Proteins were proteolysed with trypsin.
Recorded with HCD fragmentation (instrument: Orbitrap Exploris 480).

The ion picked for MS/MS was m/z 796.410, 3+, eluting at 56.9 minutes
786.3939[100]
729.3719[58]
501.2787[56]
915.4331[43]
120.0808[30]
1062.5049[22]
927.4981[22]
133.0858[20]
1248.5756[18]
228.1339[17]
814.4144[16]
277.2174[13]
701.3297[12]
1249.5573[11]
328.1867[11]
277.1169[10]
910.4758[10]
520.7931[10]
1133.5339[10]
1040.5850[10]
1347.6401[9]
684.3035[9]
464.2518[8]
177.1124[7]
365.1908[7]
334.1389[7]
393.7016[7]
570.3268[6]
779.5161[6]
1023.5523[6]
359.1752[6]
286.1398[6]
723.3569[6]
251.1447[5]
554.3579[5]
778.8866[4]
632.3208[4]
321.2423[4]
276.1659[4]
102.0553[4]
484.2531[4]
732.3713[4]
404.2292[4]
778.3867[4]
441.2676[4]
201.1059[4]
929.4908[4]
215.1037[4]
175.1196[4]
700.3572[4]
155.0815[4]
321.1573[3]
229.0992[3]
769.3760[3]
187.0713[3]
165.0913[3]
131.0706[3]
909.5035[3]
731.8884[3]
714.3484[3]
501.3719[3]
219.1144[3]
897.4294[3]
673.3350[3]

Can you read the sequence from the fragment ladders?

The precursor is at m/z 796.410, its charge is 3+, and its neutral mass is 2386.208 Da.

y ladder, read from the C-terminal end, beginning with water plus a proton (19.018):
y1 175.1196: +156.1018 = R
y2 276.1659: +101.0463 = T
y3 404.2292: +128.0633 = Q
y4 501.2787: +97.0495 = P
y5 632.3208: +131.0421 = M
y6 729.3719: +97.0511 = P
y7 786.3939: +57.0220 = G
y8 915.4331: +129.0392 = E
y9 1062.5049: +147.0718 = F
y10 1133.5339: +71.0290 = A
y11 1248.5756: +115.0417 = D
y12 1347.6401: +99.0645 = V
MH+ exceeds the last y ion by 1039.58, corresponding to unidentified residues

b series, reading in from the N-terminus, initial value a proton (1.007):
b2 228.1339: +227.1266 = possibly A + R, or L/I + N, or Q + V
b3 359.1752: +131.0413 = M
b ion 701.3297: +342.1545 = unidentified residues
b ion 814.4144: +113.0847 = L/I
b ion 927.4981: +113.0837 = L/I
b ion 1040.5850: +113.0869 = L/I

Sequence with mass gaps: [gap 227.1266]M[gap 342.1545]LLLVDAFEGPMPQTR. Each L may be isoleucine.

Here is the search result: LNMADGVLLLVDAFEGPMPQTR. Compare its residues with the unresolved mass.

227.1266 Da is LN, whose residues add up to 227.127.
342.1545 Da is ADGV, whose residues add up to 342.154.
Its calculated mass is 2386.202 Da, and the precursor gives 2386.208.

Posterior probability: 99%
Assignments:
175.12 y1
276.17 y2
404.23 y3
501.28 y4
251.14 y4^2+
632.32 y5
729.37 y6
365.19 y6^2+
786.39 y7
393.70 y7^2+
915.43 y8
1062.50 y9
1133.53 y10
1248.58 y11
1347.64 y12
228.13 b2
359.18 b3
701.33 b7
814.41 b8
927.50 b9
1040.59 b10
484.25 y4-17
769.38 y7-17
897.43 y8-18
778.89 y14-17^2+
684.30 b7-17
910.48 b9-17
1023.55 b10-17
673.34 a7
155.08 internal GP
187.07 internal AD
201.11 internal PM-28
215.10 internal VD
219.11 internal AF
229.10 internal PM
277.12 internal FE
286.14 internal VDA
328.19 internal LVD
334.14 internal DAF
102.06 E immonium
120.08 F immonium